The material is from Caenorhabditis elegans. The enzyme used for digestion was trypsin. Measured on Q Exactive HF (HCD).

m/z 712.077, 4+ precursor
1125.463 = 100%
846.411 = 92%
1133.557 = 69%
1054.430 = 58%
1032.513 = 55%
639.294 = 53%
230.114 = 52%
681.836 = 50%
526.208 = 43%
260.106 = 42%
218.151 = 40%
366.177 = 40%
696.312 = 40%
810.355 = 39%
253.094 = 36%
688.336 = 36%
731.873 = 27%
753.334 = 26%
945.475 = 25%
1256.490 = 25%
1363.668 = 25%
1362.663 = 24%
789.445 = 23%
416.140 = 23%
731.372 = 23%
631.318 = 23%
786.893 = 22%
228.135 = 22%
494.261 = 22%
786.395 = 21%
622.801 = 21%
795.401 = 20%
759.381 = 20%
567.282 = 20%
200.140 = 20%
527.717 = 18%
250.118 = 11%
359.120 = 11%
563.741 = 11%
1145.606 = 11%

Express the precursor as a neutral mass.
Evaluating 4 × (m/z − 1.00728) gives 2844.279 Da.

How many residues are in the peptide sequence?
Number of residues: 27.

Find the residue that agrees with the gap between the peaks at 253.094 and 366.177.
The gap is 113.083, which matches leucine or isoleucine (L/I), residue mass 113.084.

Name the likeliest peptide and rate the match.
{"DHIC[Carbamidomethyl]LGGGEDAMQVTQTSVSAGHFEAK": "secure"}

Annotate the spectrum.
200.140 = y2-H2O | 218.151 = y2 | 228.135 = internal QV | 230.114 = internal TQ | 253.094 = b2 | 260.106 = internal MQ | 359.120 = internal GGED | 366.177 = b3 | 494.261 = y4 | 526.208 = b4 | 527.717 = b10++ | 567.282 = y11++ | 622.801 = y12-NH3++ | 631.318 = y5 | 639.294 = b5 | 681.836 = y13++ | 688.336 = y6 | 696.312 = b6 | 731.372 = y14++ | 731.873 = y14++ isotope | 753.334 = b7 | 759.381 = y7 | 786.395 = y15-H2O++ | 786.893 = y15-NH3++ | 795.401 = y15++ | 810.355 = b8 | 846.411 = y8 | 945.475 = y9 | 1032.513 = y10 | 1054.430 = b10 | 1125.463 = b11 | 1133.557 = y11 | 1256.490 = b12 | 1362.663 = y13 | 1363.668 = y13 isotope

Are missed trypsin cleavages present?
There are none.

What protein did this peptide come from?
Eukaryotic translation initiation factor 3 subunit I (eif-3.I, Q965S8), residues 244 to 270.

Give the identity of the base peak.
The m/z 1125.463 peak is b11, meaning the first 11 residues (DHICLGGGEDA), charge 1+.